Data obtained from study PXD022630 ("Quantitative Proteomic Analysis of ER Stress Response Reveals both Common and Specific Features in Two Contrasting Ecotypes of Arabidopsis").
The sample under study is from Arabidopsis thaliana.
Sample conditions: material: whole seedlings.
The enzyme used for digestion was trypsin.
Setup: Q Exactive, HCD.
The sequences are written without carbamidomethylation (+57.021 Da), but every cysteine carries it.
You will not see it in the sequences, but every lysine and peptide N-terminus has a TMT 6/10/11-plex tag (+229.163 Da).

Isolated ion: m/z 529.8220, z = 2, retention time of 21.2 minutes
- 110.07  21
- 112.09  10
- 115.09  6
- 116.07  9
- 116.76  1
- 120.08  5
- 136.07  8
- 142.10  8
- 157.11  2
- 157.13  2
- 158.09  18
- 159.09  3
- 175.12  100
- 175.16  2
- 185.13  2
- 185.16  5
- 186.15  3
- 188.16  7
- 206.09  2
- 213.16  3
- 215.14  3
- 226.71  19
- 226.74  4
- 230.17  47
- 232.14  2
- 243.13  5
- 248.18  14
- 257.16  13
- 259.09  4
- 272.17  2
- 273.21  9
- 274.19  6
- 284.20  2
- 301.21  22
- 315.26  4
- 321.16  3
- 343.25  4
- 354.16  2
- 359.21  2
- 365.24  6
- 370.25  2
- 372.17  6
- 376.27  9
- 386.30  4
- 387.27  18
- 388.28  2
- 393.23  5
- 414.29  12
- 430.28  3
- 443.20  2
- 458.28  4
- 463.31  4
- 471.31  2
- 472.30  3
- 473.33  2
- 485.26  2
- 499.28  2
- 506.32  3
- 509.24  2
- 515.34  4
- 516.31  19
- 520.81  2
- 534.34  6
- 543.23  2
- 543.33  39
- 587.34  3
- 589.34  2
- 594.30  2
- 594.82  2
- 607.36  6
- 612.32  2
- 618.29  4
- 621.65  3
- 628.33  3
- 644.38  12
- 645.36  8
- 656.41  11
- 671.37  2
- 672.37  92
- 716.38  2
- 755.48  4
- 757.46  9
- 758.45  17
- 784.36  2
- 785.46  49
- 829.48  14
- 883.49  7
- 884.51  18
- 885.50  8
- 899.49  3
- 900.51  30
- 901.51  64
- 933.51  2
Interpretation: AIEELVR (prob. 0.50); alternatively ALEEIVR (prob. 0.50)
I/L variants: identical fragment masses.
Neutral mass: 1057.629 Da
Peak assignments (top candidate): 112.09 = immonium R-17, 157.11 = y1-18, 158.09 = y1-17, 175.12 = y1, 185.16 = internal LV-28, 213.16 = internal LV, 215.14 = internal IE-28, 230.17 = tag ion, 243.13 = internal IE, 257.16 = y2-17, 259.09 = internal EE, 273.21 = a1, 274.19 = y2, 301.21 = b1, 354.16 = internal IEE-18, 372.17 = internal IEE, 386.30 = a2, 387.27 = y3, 388.28 = y3 13C, 414.29 = b2, 485.26 = internal IEEL, 499.28 = y4-17, 515.34 = a3, 516.31 = y4, 520.81 = precursor-18(2+), 543.33 = b3, 628.33 = y5-17, 644.38 = a4, 645.36 = y5, 672.37 = b4, 757.46 = a5, 785.46 = b5